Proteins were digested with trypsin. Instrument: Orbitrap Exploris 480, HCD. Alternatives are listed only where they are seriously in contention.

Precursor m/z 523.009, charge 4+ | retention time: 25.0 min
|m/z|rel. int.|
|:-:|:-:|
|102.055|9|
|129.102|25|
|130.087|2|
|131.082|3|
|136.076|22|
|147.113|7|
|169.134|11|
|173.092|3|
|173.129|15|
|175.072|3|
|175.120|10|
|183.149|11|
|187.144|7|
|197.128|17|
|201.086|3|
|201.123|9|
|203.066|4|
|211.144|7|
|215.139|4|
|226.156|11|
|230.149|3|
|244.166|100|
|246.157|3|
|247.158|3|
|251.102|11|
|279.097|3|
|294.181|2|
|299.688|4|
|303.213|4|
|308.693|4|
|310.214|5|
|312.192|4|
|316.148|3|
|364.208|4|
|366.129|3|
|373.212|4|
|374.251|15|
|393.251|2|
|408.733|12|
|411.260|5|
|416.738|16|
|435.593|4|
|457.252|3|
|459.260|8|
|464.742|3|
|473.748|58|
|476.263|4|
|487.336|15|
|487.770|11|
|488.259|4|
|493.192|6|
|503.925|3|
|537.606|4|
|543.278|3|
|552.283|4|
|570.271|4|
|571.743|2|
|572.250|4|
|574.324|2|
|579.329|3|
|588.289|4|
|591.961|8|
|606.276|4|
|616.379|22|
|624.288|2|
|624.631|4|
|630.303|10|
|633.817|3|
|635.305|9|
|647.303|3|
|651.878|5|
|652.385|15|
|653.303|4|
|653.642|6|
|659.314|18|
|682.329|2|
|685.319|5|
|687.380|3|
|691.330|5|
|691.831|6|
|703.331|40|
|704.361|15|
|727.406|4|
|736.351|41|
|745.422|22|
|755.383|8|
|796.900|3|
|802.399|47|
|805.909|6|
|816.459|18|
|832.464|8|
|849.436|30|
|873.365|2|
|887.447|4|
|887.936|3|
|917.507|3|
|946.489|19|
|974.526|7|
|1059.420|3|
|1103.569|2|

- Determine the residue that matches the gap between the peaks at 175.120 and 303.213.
  Taking the difference yields 128.093, in agreement with lysine (K), residue mass 128.095.

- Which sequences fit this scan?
  LSDYTKDYEGTAEEIAKR
Assignment confidence: 99%
Close rivals: -

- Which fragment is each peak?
  imm(Y)	136.076
y6+	745.422
y5+	616.379
y7+	816.459
y17+++	659.314
a2+	173.129
y3+	374.251
y4+	487.336
y7++	408.733
y9++	487.770
y16+++	630.303
y1+	175.120
imm(E)	102.055
b2+	201.123
y13++	755.383
y15+++	591.961
y8++	459.260
y9+	974.526
y14++	805.909
y12++ iso1	691.831
y12++	691.330
y10++	552.283
y6-H2O+	727.406
y14+++	537.606
y6-H2O++	364.208
y5-H2O++	299.688
y6++	373.212
y15++	887.447
y5++	308.693
y2+	303.213
y8+	917.507
y10-H2O++	543.278
y11++	633.817
b3+	316.148
y14-H2O++	796.900
internal SDY	366.129
y13+++	503.925
y10+	1103.569
y12-H2O++	682.329
Probable co-eluting peptide: VPITFEDPK, charge 2, m/z 523.28; its peaks: y1+ 147.113, b2+ 197.128, y2+ 244.166, b3+ 310.214, b4+ 411.260, y5+ 635.305, y6+ 736.351, b7+ 802.399, y7+ 849.436, y8+ 946.489